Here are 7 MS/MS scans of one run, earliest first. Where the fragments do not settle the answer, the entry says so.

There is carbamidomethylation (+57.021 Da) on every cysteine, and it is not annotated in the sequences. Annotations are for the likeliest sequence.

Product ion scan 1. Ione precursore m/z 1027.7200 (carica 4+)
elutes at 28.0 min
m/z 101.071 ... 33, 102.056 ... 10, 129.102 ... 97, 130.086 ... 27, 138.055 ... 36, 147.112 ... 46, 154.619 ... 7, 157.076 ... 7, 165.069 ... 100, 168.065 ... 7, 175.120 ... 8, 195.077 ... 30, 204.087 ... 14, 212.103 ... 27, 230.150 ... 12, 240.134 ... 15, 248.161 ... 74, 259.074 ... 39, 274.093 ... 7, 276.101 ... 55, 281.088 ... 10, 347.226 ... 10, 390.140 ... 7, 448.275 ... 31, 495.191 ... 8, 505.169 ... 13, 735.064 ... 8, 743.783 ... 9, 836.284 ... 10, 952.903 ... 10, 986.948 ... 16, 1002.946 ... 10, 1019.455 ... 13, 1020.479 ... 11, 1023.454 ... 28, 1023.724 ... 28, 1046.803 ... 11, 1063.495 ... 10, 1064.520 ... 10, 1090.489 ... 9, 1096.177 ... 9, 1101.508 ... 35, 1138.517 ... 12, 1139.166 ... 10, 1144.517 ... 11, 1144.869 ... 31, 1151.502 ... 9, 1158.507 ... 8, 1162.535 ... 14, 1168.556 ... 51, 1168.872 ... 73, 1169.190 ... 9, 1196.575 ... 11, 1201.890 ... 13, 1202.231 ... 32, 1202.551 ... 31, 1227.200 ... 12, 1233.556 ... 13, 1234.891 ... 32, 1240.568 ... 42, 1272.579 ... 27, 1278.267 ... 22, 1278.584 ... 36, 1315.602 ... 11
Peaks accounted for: [(147.112, "y1 +K"), (248.161, "y2 +T"), (347.226, "y3 +V"), (448.275, "y4 +T"), (1020.479, "y25+++"), (1063.495, "y26+++ +E"), (1101.508, "y27+++ +N"), (1144.517, "y28+++ +E"), (1201.890, "y30+++ +TA"), (1278.267, "y32+++ +ND"), (276.101, "b2 +M(+15.99)Q"), (390.140, "b3 +N"), (505.169, "b4 +D"), (129.102, "y1-H2O"), (130.086, "y1-NH3"), (230.150, "y2-H2O"), (212.103, "b2-CH4SO"), (259.074, "b2-NH3"), (1023.454, "prec-NH3++++"), (101.071, "immonium Q"), (102.056, "immonium E"), (1202.231, "y30+++ M+1")]
Call: M(+15.99)QNDTAENETTEKEEKSESRQERYEIEETETVTK 0.90
Elemental formula: C165H267N47O73S | Calculated mass: 4106.8346 Da | Error: +4.0 ppm

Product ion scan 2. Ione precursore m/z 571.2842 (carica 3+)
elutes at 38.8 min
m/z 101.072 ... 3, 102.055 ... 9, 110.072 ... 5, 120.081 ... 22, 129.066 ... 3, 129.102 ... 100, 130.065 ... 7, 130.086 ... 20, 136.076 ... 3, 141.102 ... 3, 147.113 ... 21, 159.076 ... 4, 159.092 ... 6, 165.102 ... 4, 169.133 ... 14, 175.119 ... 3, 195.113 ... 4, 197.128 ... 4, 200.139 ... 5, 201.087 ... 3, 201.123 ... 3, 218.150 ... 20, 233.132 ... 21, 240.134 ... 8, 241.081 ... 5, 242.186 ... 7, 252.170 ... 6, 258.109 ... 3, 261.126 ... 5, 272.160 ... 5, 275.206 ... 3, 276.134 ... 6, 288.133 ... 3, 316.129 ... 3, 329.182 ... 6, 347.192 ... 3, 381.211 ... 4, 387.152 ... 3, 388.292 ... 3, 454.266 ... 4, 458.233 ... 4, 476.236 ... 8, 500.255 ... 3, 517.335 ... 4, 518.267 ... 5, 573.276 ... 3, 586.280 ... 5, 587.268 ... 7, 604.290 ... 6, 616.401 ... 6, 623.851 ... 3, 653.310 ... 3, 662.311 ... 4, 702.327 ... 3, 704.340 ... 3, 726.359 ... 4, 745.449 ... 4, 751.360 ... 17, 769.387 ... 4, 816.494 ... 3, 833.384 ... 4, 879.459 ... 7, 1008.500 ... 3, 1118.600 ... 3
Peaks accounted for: [(147.113, "y1 +K"), (218.150, "y2 +A"), (347.192, "y3 +E"), (476.236, "y4 +E"), (604.290, "y5 +Q"), (751.360, "y6 +F"), (879.459, "y7 +K"), (1008.500, "y8 +E"), (662.311, "y10++ +EW"), (726.359, "y11++ +K"), (261.126, "b2 +M(+15.99)L"), (195.113, "b3++ +K"), (518.267, "b4 +E"), (704.340, "b5 +W"), (833.384, "b6 +E"), (129.102, "y1-H2O"), (130.086, "y1-NH3"), (200.139, "y2-H2O"), (201.123, "y2-NH3"), (329.182, "y3-H2O"), (458.233, "y4-H2O"), (586.280, "y5-H2O"), (587.268, "y5-NH3"), (653.310, "y10-H2O++"), (197.128, "b2-CH4SO"), (454.266, "b4-CH4SO"), (500.255, "b4-H2O"), (769.387, "b6-CH4SO"), (233.132, "a2"), (201.087, "int EA"), (242.186, "int LK"), (258.109, "int QE"), (276.134, "int FQ"), (288.133, "int EW-CO"), (316.129, "int EW"), (387.152, "int QEE"), (101.072, "immonium Q"), (102.055, "immonium E"), (120.081, "immonium F"), (159.092, "immonium W")]
Call: M(+15.99)LKEWEKFQEEAK 0.99
Elemental formula: C77H118N18O24S | Calculated mass: 1710.8287 Da | Error: +1.2 ppm

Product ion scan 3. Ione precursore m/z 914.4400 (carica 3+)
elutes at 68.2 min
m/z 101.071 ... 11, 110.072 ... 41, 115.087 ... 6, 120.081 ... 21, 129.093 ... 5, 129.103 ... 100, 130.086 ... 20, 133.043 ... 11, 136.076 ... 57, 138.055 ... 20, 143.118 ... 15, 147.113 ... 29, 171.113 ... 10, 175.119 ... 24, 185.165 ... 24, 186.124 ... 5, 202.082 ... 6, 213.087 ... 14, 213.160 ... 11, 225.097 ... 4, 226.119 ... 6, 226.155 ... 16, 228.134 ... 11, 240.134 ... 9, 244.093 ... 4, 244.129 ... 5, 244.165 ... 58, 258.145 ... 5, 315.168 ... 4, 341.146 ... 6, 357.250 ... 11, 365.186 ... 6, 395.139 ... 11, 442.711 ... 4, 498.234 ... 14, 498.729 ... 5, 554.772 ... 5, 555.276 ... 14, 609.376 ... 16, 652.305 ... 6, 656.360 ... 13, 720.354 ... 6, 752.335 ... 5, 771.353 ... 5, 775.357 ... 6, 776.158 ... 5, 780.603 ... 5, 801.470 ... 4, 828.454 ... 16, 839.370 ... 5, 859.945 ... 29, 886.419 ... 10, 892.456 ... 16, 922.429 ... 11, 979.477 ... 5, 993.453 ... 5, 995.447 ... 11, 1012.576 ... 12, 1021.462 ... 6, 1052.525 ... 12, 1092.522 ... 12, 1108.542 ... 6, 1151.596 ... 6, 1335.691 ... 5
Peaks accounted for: [(147.113, "y1 +K"), (365.186, "y3 +AM(+15.99)"), (892.456, "y8"), (244.129, "b2 +KD"), (995.447, "b9"), (498.234, "b9++"), (1108.542, "b10 +L"), (554.772, "b10++"), (129.103, "y1-H2O"), (130.086, "y1-NH3"), (828.454, "y8-CH4SO"), (1012.576, "y10-CH4SO"), (226.119, "b2-H2O"), (395.139, "int YAC"), (101.071, "immonium Q"), (110.072, "immonium H"), (133.043, "immonium C(cam)"), (136.076, "immonium Y")]
Call: KDHADVSNQLYACYAIGKDVQAM(+15.99)K 0.90
Elemental formula: C117H185N33O39S2 | Calculated mass: 2740.2949 Da | Error: +1.2 ppm

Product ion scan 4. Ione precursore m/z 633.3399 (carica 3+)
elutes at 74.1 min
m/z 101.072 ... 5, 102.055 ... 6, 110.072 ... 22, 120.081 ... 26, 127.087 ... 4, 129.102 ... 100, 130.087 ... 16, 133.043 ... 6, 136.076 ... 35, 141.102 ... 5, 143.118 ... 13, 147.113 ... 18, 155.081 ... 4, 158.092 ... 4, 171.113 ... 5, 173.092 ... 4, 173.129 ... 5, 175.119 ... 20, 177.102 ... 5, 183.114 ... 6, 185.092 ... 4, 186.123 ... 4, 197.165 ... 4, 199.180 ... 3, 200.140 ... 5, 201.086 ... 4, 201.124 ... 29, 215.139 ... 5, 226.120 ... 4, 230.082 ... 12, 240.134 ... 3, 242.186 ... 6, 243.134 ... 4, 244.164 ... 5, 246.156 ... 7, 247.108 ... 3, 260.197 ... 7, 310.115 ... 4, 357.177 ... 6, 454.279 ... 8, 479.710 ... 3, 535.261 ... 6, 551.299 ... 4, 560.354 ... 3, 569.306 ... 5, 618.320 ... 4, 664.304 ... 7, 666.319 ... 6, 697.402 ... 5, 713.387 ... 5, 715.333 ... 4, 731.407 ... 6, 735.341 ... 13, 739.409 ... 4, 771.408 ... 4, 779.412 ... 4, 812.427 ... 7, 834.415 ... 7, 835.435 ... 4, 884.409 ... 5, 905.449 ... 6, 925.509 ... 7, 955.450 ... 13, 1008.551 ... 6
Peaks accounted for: [(147.113, "y1 +K"), (260.197, "y2 +I"), (454.279, "y4 +GH"), (569.306, "y5 +D"), (697.402, "y6 +K"), (812.427, "y7 +D"), (925.509, "y8 +L"), (771.408, "y13++"), (713.387, "b6"), (129.102, "y1-H2O"), (130.087, "y1-NH3"), (242.186, "y2-H2O"), (551.299, "y5-H2O"), (1008.551, "y9-CH4SO"), (739.409, "y13-CH4SO++"), (201.124, "a2"), (310.115, "int DGH"), (357.177, "int LEN"), (102.055, "immonium E"), (110.072, "immonium H")]
Call: DIKLENLM(+15.99)LDKDGHIK 0.50 or DLKLENLM(+15.99)LDKDGHIK 0.50
I/L variants: identical fragment masses.

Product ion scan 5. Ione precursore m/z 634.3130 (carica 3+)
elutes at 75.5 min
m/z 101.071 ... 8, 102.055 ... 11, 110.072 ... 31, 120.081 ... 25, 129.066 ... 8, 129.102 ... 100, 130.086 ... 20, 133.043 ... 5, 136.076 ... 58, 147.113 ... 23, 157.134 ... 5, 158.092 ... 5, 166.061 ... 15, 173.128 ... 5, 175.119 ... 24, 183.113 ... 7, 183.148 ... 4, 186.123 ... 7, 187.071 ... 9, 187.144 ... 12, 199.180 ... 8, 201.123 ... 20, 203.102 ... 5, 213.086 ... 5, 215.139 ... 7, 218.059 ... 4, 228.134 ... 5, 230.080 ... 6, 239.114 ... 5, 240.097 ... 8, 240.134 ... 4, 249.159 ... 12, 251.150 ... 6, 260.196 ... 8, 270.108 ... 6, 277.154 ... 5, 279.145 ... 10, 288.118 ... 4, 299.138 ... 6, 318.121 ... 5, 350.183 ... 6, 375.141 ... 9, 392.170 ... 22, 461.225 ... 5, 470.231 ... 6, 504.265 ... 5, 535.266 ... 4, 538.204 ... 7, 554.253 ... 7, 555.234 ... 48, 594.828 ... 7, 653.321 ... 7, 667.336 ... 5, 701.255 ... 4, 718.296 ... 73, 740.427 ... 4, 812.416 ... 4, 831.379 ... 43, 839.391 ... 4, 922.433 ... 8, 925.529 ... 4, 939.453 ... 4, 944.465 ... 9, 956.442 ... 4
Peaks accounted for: [(175.119, "y1 +R"), (392.170, "y3 +GC"), (555.234, "y4 +Y"), (718.296, "y5 +Y"), (831.379, "y6 +L"), (944.465, "y7 +L"), (158.092, "y1-NH3"), (318.121, "y2-NH3"), (375.141, "y3-NH3"), (538.204, "y4-NH3"), (239.114, "b2-H2O"), (240.097, "b2-NH3"), (554.253, "b5-NH3"), (653.321, "b6-NH3"), (839.391, "b8-NH3"), (939.453, "b9-H2O"), (470.231, "b9-H2O++"), (101.071, "a1"), (186.123, "int GK"), (187.071, "int GE"), (187.144, "int TL-CO"), (215.139, "int TL"), (218.059, "int GC"), (249.159, "int LY-CO"), (270.108, "int GET-H2O"), (277.154, "int LY"), (288.118, "int GET"), (102.055, "immonium E"), (133.043, "immonium C(cam)"), (136.076, "immonium Y")]
Call: QQGKEVGETLLYYGCR 0.90
Elemental formula: C82H129N23O27S | Calculated mass: 1899.9149 Da | Error: +1.2 ppm

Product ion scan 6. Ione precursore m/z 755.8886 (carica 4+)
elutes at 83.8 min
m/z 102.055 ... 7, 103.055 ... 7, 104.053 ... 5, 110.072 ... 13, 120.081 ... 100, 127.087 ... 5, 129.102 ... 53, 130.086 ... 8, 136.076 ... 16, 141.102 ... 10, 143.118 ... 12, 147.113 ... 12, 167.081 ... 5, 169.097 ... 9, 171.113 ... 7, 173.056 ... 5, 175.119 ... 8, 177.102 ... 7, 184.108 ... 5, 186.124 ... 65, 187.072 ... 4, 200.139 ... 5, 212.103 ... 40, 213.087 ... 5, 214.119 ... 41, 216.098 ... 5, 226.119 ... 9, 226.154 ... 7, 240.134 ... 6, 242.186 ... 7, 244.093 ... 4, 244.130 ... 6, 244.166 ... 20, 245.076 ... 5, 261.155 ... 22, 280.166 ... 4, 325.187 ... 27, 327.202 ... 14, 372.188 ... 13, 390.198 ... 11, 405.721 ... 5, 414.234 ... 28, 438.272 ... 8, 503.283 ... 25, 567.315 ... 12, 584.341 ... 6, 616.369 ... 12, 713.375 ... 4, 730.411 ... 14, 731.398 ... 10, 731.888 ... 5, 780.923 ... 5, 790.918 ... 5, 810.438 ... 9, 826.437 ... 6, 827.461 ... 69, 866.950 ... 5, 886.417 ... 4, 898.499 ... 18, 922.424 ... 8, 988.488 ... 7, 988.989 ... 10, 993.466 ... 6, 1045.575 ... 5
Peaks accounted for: [(147.113, "y1 +K"), (261.155, "y2 +N"), (390.198, "y3 +E"), (503.283, "y4 +L"), (616.369, "y5 +I"), (730.411, "y6 +N"), (827.461, "y7 +P"), (414.234, "y7++"), (898.499, "y8 +A"), (1045.575, "y9 +F"), (214.119, "b2 +NV"), (327.202, "b3 +I"), (584.341, "b5 +KE"), (780.923, "b14++"), (866.950, "b16++ +GD"), (988.488, "b19++ +EGG"), (129.102, "y1-H2O"), (130.086, "y1-NH3"), (244.130, "y2-NH3"), (372.188, "y3-H2O"), (810.438, "y7-NH3"), (405.721, "y7-NH3++"), (438.272, "b4-NH3"), (567.315, "b5-NH3"), (186.124, "a2"), (141.102, "int AP-CO"), (169.097, "int AP"), (173.056, "int GD"), (184.108, "int PN-CO"), (187.072, "int DA"), (212.103, "int PN"), (216.098, "int TN"), (242.186, "int IK"), (244.093, "int EN"), (245.076, "int DE"), (325.187, "int PNI"), (102.055, "immonium E"), (120.081, "immonium F"), (136.076, "immonium Y"), (988.989, "b19++ M+1")]
Call: NVIKEKYGKDATNVGDEGGFAPNILENK 0.99
Elemental formula: C132H210N36O45 | Calculated mass: 3019.5251 Da | Error: +0.1 ppm

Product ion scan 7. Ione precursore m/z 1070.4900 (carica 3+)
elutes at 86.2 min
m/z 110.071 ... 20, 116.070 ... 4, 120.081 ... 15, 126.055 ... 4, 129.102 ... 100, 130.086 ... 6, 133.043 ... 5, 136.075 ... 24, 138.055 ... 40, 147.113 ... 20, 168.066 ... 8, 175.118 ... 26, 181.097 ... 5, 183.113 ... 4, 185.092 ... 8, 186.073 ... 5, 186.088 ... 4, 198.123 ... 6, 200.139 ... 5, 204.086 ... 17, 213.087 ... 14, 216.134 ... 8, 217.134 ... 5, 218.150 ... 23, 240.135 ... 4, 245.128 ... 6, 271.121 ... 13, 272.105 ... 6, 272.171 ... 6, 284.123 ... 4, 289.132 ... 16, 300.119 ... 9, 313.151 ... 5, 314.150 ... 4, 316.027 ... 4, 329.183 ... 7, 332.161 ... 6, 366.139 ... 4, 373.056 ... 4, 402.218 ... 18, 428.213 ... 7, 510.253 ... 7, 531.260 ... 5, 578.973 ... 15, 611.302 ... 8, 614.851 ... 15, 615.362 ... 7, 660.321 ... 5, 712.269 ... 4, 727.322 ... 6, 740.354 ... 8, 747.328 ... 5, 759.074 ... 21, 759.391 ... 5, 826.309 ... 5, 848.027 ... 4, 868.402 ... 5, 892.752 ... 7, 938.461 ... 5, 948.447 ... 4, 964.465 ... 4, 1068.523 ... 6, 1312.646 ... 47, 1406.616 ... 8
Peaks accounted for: [(147.113, "y1 +K"), (218.150, "y2 +A"), (510.253, "y4 +YE"), (611.302, "y5 +T"), (740.354, "y6 +E"), (868.402, "y7 +Q"), (1068.523, "y9 +SL"), (1312.646, "y11 +PF"), (289.132, "b2 +CK"), (402.218, "b3 +L"), (531.260, "b4 +E"), (129.102, "y1-H2O"), (130.086, "y1-NH3"), (200.139, "y2-H2O"), (329.183, "y3-H2O"), (964.465, "y8-NH3"), (271.121, "b2-H2O"), (272.105, "b2-NH3"), (1406.616, "b12-CH4SO"), (133.043, "a1"), (300.119, "int PDS"), (314.150, "int PFS-H2O"), (332.161, "int PFS"), (428.213, "int PDSK"), (120.081, "immonium F"), (136.075, "immonium Y")]
Call: CKLEEM(+15.99)GFKDTDPDSKPFSLQETYEAK 0.90
Elemental formula: C139H213N33O50S2 | Calculated mass: 3208.4580 Da | Error: -3.1 ppm

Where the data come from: organism=Homo sapiens. Recorded for this sample: material: primary fibroblasts; treatment: interleukin 1-beta; extract: cytoplasmic fraction; method: Q Exactive, data-dependent, label-free. Protease: trypsin. The data were collected using HCD fragmentation.